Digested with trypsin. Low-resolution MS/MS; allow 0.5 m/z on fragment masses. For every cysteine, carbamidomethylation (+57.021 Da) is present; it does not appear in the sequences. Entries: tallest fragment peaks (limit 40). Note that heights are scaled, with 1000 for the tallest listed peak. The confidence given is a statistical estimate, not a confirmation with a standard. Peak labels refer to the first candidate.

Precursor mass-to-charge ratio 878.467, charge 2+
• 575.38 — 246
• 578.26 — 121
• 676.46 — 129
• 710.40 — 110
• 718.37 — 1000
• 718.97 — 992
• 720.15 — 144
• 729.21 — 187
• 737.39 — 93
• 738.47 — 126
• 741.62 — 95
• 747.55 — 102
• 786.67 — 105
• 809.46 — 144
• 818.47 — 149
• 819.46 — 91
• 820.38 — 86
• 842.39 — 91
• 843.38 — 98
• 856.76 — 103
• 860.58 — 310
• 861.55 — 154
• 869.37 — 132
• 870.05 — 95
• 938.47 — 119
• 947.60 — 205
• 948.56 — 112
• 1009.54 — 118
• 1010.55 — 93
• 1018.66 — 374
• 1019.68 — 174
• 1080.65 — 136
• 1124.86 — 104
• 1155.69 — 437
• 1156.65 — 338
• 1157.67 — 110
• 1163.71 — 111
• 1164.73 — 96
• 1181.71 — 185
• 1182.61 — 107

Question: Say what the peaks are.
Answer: 575.38 (y5); 676.46 (y6); 710.40 (a7); 738.47 (b7); 747.55 (y7); 786.67 (y15²⁺); 809.46 (b8); 818.47 (y8); 819.46 (y8 isotope); 938.47 (b9); 947.60 (y9); 948.56 (y9 isotope); 1009.54 (b10); 1010.55 (b10 isotope); 1018.66 (y10); 1019.68 (y10 isotope); 1080.65 (b11); 1155.69 (y11); 1156.65 (y11 isotope); 1163.71 (b12-H2O); 1164.73 (b12-H2O isotope); 1181.71 (b12); 1182.61 (b12 isotope)

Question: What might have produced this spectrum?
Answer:
- ALDSTIHAEAATPLFAK (confidence 0.99)